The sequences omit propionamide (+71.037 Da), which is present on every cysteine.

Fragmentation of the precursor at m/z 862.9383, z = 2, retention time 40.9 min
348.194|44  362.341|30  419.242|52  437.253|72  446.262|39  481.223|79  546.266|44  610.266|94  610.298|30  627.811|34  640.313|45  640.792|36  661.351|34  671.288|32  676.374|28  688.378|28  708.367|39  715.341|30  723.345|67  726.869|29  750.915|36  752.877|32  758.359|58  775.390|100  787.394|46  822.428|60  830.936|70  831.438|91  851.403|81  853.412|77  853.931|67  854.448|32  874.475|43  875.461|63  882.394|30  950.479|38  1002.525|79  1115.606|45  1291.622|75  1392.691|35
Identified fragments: nothing assigned
Proposed sequence: unknown

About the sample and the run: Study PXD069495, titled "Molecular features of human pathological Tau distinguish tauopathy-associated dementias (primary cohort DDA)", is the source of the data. The sample comes from Homo sapiens. The proteins were cleaved with trypsin. Analysis was carried out on timsTOF Pro.